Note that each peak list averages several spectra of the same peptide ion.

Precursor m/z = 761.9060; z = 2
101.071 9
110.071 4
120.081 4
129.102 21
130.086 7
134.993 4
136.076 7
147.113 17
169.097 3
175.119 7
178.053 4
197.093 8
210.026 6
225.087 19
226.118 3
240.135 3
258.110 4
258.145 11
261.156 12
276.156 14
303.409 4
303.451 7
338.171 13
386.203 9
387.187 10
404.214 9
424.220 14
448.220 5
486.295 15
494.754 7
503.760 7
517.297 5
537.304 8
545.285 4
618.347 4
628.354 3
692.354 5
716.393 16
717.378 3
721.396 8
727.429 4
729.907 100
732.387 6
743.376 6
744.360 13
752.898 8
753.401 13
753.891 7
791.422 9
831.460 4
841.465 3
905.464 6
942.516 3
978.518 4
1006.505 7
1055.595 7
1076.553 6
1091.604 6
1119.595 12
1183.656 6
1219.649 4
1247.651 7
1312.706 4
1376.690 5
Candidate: M(+15.99)RQLFVNTLQEK
Confidence: very strong, 99%
Lower-ranked matches: none
PTMs: oxidation on M1 | Formula: C66H111N19O20S | Calculated mass: 1521.7973 Da | From protein: Aspartate aminotransferase (aspC, P00509) | Taxon: Escherichia coli | Order taken from the database: M1-R2
Marked peaks:
101.071 9 imm(Q)
110.071 4 ?
120.081 4 imm(F)
129.102 21 y1-18
130.086 7 y1-17
134.993 4 ?
136.076 7 ?
147.113 17 y1
169.097 3 ?
175.119 7 ?
178.053 4 ?
197.093 8 ?
210.026 6 ?
225.087 19 ?
226.118 3 ?
240.135 3 ?
258.110 4 ?
258.145 11 y2-18
261.156 12 ?
276.156 14 y2
303.409 4 ?
303.451 7 ?
338.171 13 ?
386.203 9 y3-18
387.187 10 y3-17
404.214 9 y3
424.220 14 ?
448.220 5 ?
486.295 15 ?
494.754 7 b8-18^2+
503.760 7 b8^2+
517.297 5 y4
537.304 8 y9-18^2+
545.285 4 b4
618.347 4 y5
628.354 3 b5-64
692.354 5 b5
716.393 16 ?
717.378 3 ?
721.396 8 ?
727.429 4 b6-64
729.907 100 precursor-64^2+
732.387 6 y6
743.376 6 ?
744.360 13 ?
752.898 8 precursor-18^2+
753.401 13 precursor-17^2+
753.891 7 precursor-17^2+ isotope
791.422 9 b6
831.460 4 y7
841.465 3 b7-64
905.464 6 b7
942.516 3 b8-64
978.518 4 y8
1006.505 7 b8
1055.595 7 b9-64
1076.553 6 ?
1091.604 6 y9
1119.595 12 b9
1183.656 6 b10-64
1219.649 4 y10
1247.651 7 b10
1312.706 4 b11-64
1376.690 5 b11

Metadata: Sample: Escherichia coli. Precursors were fragmented using HCD.